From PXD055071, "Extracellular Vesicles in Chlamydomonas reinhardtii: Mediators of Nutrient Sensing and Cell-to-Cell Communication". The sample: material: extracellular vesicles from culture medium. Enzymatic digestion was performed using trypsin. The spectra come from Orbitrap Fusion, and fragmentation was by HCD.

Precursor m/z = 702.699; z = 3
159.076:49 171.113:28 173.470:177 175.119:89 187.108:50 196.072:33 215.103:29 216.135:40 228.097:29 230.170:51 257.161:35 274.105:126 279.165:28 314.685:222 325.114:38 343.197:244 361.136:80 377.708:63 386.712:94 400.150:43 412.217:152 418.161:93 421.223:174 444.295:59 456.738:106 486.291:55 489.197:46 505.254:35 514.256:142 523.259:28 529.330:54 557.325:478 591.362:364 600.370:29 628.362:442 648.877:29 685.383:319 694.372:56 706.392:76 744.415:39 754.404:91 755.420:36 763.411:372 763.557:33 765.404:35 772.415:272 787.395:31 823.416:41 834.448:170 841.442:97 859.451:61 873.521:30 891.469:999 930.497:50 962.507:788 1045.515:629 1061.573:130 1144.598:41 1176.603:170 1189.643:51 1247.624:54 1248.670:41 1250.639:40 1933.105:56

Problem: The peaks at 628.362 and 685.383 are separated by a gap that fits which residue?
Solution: Gap 57.021: glycine (G), residue mass 57.021.

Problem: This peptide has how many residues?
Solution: Residue count: 22.

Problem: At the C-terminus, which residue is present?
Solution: It is arginine (R).

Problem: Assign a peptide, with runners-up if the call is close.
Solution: [+229.1629]-AAGGAAGSSADVAGAGDFGLVR
Est. probability: 0.99

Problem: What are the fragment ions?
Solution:
mz,ion
175.119,y1
444.295,y4
591.362,y5
706.392,y6
763.411,y7
834.448,y8
891.469,y9
962.507,y10
1061.573,y11
1176.603,y12
1247.624,y13
486.291,b4
557.325,b5
628.362,b6
685.383,b7
772.415,b8
859.451,b9
930.497,b10
1045.515,b11
1144.598,b12
257.161,y2-NH3
754.404,b8-H2O
841.442,b9-H2O
529.330,a5
600.370,a6
159.076,internal SA
171.113,internal VA
187.108,internal DV-CO
215.103,internal DV
274.105,internal SAD
361.136,internal SSAD
230.170,whole tag

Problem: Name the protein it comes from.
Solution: Uncharacterized protein (CHLRE_10g432450v5, A0A2K3D9Y6), residues 608 to 629.